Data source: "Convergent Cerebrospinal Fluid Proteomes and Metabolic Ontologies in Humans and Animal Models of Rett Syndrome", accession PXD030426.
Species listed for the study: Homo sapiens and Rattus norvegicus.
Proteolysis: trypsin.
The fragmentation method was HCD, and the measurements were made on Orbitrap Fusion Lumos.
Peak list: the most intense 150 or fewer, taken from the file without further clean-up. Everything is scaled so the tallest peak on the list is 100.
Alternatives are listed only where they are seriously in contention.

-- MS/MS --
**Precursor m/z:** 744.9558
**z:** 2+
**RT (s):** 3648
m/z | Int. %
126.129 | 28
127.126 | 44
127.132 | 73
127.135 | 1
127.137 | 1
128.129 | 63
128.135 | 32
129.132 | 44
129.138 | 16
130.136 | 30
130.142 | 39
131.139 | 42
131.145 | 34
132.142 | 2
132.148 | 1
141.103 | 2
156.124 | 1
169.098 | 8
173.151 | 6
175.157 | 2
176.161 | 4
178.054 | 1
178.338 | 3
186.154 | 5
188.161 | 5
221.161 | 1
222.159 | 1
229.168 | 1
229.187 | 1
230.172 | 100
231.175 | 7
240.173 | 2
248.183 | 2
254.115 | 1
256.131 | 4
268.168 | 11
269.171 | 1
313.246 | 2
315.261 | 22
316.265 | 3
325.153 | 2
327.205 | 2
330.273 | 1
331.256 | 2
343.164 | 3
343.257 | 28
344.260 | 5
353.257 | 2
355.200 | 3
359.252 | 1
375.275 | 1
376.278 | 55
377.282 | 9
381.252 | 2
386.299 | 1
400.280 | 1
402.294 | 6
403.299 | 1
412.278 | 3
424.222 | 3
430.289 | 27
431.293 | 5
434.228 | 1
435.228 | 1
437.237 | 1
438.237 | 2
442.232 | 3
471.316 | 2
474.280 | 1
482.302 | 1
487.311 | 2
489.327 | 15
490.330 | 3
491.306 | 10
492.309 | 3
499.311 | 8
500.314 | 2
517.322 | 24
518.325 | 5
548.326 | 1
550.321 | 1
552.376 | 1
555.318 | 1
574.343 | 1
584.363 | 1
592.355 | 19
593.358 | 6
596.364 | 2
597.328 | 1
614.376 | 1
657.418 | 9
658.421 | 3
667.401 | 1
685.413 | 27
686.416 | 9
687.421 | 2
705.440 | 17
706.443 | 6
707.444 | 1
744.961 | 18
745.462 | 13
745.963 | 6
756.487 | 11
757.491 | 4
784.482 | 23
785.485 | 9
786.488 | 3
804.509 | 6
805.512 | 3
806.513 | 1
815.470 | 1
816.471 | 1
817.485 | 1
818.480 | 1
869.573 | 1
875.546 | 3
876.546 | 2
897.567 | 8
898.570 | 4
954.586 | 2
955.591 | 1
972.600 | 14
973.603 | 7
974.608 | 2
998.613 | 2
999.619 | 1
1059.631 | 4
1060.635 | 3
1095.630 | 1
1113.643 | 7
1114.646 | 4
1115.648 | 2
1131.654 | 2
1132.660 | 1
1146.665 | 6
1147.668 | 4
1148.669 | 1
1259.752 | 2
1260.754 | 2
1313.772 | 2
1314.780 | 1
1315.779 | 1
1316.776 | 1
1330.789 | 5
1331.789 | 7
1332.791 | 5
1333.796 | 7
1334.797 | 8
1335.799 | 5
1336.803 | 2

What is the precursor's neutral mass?
1487.897 Da. Working: subtract the proton mass 1.00728 from the m/z, then multiply by 2.

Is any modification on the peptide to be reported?
Yes. To be listed: a TMT 6/10/11-plex tag on the N-terminus and a TMT 6/10/11-plex tag on K10.

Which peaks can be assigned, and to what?
  376.278 y(1) +K[TMT6plex]
  491.306 y(2) +D
  592.355 y(3) +T
  705.440 y(4) +I
  804.509 y(5) +V
  875.546 y(6) +A
  972.600 y(7) +P
  1059.631 y(8) +S
  1146.665 y(9) +S
  343.257 b(1) +[TMT6plex]-L
  430.289 b(2) +S
  517.322 b(3) +S
  614.376 b(4) +P
  685.413 b(5) +A
  784.482 b(6) +V
  897.567 b(7) +I
  998.613 b(8) +T
  1113.643 b(9) +D
  359.252 y(1)-NH3
  474.280 y(2)-NH3
  574.343 y(3)-H2O
  954.586 y(7)-H2O
  412.278 b(2)-H2O
  499.311 b(3)-H2O
  596.364 b(4)-H2O
  667.401 b(5)-H2O
  1095.630 b(9)-H2O
  315.261 a(1)
  402.294 a(2)
  489.327 a(3)
  657.418 a(5)
  756.487 a(6)
  869.573 a(7)
  744.961 p^2+
  141.103 int(PA-CO)
  169.098 int(PA)
  256.131 int(SPA)
  268.168 int(PAV)
  343.164 int(SSPA)
  355.200 int(SPAV)
  381.252 int(PAVI)
  482.302 int(PAVIT)
  597.328 int(PAVITD)
  230.172 intact tag
  126.129 tag reporter
  127.126 tag reporter
  127.132 tag reporter
  127.135 tag reporter
  127.137 tag reporter
  128.129 tag reporter
  128.135 tag reporter
  129.132 tag reporter
  129.138 tag reporter
  130.136 tag reporter
  130.142 tag reporter
  131.139 tag reporter
  131.145 tag reporter
  132.142 tag reporter isotope
  132.148 tag reporter isotope
  231.175 intact tag isotope
  269.171 int(PAV) isotope
  316.265 a(1) isotope
  344.260 b(1) isotope
  377.282 y(1) isotope
  403.299 a(2) isotope
  431.293 b(2) isotope
  490.330 a(3) isotope
  492.309 y(2) isotope
  500.314 b(3)-H2O isotope
  518.325 b(3) isotope
  593.358 y(3) isotope
  658.421 a(5) isotope
  686.416 b(5) isotope
  687.421 b(5) 2nd isotope
  706.443 y(4) isotope
  707.444 y(4) 2nd isotope
  745.462 p^2+ isotope
  745.963 p^2+ 2nd isotope
  757.491 a(6) isotope
  785.485 b(6) isotope
  786.488 b(6) 2nd isotope
  805.512 y(5) isotope
  806.513 y(5) 2nd isotope
  876.546 y(6) isotope
  898.570 b(7) isotope
  955.591 y(7)-H2O isotope
  973.603 y(7) isotope
  974.608 y(7) 2nd isotope
  999.619 b(8) isotope
  1060.635 y(8) isotope
  1114.646 b(9) isotope
  1115.648 b(9) 2nd isotope
  1147.668 y(9) isotope
  1148.669 y(9) 2nd isotope

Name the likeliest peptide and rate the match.
[TMT6plex]-LSSPAVITDK[TMT6plex]
Match confidence: 0.99
Other possibilities: none close